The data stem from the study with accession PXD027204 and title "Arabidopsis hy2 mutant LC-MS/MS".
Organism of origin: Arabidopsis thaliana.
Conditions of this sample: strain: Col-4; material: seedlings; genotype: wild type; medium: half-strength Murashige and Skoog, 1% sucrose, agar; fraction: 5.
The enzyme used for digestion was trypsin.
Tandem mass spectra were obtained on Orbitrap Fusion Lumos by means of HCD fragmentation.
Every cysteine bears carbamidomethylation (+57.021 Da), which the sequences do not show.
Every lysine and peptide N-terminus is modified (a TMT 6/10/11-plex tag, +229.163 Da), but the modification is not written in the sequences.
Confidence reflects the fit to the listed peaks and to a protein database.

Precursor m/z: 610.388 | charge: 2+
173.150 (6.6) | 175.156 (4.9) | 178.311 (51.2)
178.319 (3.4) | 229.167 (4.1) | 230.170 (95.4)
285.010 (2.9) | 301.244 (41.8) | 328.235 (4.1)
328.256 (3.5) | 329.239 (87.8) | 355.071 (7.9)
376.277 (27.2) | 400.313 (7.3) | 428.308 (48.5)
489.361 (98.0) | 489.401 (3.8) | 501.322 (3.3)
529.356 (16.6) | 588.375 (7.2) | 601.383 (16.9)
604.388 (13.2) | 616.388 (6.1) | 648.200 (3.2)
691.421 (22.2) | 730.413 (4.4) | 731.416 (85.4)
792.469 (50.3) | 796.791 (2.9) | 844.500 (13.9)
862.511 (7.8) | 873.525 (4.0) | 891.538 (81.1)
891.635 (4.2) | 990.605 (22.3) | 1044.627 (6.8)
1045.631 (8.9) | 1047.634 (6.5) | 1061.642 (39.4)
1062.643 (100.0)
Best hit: VVTSDLK (0.99)
Calculated monoisotopic mass: 1218.7589 Da | Intensity explained: 70% | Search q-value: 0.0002 | Precursor neutral mass: 1218.761 Da | Order not fixed by the main ion series: none
Peak labels:
- intact tag, 230.170
- a(1), 301.244
- b(1), 329.239
- y(1), 376.277
- a(2), 400.313
- b(2), 428.308
- y(2), 489.361
- b(3), 529.356
- precursor-H2O^2+, 601.383
- y(3), 604.388
- b(4), 616.388
- y(4), 691.421
- b(5), 731.416
- y(5), 792.469
- b(6), 844.500
- y(6)-H2O, 873.525
- y(6), 891.538